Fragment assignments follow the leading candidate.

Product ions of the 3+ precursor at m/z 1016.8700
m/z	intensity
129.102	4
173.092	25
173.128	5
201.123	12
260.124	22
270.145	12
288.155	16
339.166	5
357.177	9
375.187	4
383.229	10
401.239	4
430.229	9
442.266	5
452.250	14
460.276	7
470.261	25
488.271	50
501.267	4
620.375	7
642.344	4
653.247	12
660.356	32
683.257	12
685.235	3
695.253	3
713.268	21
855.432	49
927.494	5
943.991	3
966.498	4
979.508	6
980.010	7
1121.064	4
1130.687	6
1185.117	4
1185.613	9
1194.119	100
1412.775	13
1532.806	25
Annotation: 129.102 is y1-H2O | 270.145 is int. VTS-H2O | 288.155 is int. VTS | 383.229 is int. PSVV | 430.229 is y4 | 501.267 is y5 | 966.498 is y18²⁺ | 1185.117 is y22-H2O²⁺ | 1185.613 is y22-NH3²⁺ | 1194.119 is y22²⁺ | 1532.806 is y15
Interpretation: (+42.01)-LKYSKNILDRQDPPSVVVTSHQAPGEK
Posterior probability: 0.60
Alternative assignments: another sequence or form - 0.40
Observed mass: 3047.588 Da

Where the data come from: This one is from Homo sapiens. Experimental condition: material: blood plasma; clinical group: obesity; extract: undepleted plasma digest. The method of fragmentation was HCD.